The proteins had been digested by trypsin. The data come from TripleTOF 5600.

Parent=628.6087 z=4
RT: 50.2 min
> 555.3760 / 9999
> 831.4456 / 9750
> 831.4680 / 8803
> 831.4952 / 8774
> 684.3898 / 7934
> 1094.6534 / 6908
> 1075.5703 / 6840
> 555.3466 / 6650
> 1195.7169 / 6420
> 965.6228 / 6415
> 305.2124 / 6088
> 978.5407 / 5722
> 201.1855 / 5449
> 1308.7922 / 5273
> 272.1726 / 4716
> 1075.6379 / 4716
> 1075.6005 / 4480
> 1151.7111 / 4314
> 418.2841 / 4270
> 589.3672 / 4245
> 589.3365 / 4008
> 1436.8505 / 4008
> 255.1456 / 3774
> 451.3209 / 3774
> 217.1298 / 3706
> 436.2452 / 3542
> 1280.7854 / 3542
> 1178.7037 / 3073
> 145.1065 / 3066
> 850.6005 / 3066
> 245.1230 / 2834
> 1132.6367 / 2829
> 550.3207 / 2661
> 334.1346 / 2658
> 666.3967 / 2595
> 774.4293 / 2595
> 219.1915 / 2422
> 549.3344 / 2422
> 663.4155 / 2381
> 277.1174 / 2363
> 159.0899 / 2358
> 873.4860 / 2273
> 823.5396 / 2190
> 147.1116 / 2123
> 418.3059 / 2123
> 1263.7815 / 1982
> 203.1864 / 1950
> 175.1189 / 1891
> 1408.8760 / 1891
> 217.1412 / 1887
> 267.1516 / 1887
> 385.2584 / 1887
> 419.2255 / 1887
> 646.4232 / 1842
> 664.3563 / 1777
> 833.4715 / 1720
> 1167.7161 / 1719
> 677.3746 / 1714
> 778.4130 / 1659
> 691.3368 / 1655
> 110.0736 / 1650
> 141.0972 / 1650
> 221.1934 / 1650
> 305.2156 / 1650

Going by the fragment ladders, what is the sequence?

At charge 4+, a precursor m/z of 628.6087 gives a neutral mass of 2510.406 Da.

y-ion series, C-terminus onward, starting at 19.018 (water plus a proton):
y1 175.1189: +156.1011 = R
y2 272.1726: +97.0537 = P
y3 385.2584: +113.0858 = L/I
y 831.4680: +446.2096 = a gap, left open
y 978.5407: +147.0727 = F
y 1075.6005: +97.0598 = P
End of the y ladder to MH+: 1435.81 = a gap, left open

b ions in order from the N-terminus, measured from a proton (1.007):
b2 850.6005: +849.5932 = a gap that may be K(+304.21) + L/I, after taking off the terminal +304.21 (this step gives no order)
b3 965.6228: +115.0223 = D
b4 1094.6534: +129.0306 = E
b5 1195.7169: +101.0635 = T
b6 1308.7922: +113.0753 = L/I
b7 1436.8505: +128.0583 = Q

Together the steps give <849.5932>DETLQPF<446.2096>LPR, with each open stretch written as its mass. I and L are not distinguished.

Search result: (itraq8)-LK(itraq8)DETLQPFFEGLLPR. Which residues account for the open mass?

The gap of 849.5932 is (itraq8)-LK(itraq8), calculated 849.590.
The gap of 446.2096 is FEGL, calculated 446.217.
Total: 2510.436 Da calculated, 2510.406 Da from the precursor.

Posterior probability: 0.90
Peaks accounted for:
ion	m/z
y14 2+	831.4456
y7	831.4680
b4	1094.6534
b5	1195.7169
b3	965.6228
cleaved tag	305.2124
y8	978.5407
b6	1308.7922
y2	272.1726
y9	1075.6005
b5-H2O 2+	589.3672
b7	1436.8505
y2-NH3	255.1456
b5-NH3	1178.7037
b2	850.6005
y6-H2O	666.3967
y1	175.1189
y3	385.2584
a5	1167.7161
internal K(itraq8)DE	677.3746